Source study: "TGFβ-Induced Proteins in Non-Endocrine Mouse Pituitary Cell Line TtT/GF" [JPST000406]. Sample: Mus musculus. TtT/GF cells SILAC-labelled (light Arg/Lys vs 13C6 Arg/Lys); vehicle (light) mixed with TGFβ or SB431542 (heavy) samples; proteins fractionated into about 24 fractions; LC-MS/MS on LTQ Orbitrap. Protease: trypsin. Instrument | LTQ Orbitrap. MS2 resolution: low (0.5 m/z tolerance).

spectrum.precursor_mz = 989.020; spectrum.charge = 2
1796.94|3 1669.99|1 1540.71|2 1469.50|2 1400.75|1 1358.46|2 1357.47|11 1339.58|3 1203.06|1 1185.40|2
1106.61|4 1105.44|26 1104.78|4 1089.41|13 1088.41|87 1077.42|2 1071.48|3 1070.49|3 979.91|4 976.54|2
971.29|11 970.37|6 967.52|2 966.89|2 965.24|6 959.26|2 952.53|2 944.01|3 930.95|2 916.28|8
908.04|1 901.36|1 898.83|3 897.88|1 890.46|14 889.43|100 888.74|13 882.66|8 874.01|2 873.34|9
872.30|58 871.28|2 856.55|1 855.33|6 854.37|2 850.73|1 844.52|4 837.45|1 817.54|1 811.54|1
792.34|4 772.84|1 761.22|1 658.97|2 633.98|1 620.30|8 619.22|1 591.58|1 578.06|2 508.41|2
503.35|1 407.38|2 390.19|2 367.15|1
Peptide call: VNPFR[Label:13C(6)]PGDSEPPVAAGAQR[Label:13C(6)] (confidence 99%)
Modifications: a heavy SILAC label on R5 and a heavy SILAC label on R19 | Formula: C73[13C]12H133N27O27 | Calculated mass: 1976.0267 Da | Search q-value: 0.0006 | Taxon: Mus musculus
Ions assigned:
  508.41 y5
  620.30 b5
  855.33 y9-17
  871.28 b8-18
  872.30 y9
  873.34 y9 13C
  882.66 y17^2
  889.43 b8
  890.46 b8 13C
  898.83 b18^2
  979.91 precursor-18^2
  1070.49 y11-18
  1071.48 y11-17
  1088.41 y11
  1089.41 y11 13C
  1105.44 b10
  1106.61 b10 13C
  1339.58 y14-18
  1357.47 y14
  1358.46 y14 13C
  1540.71 b15
  1796.94 b18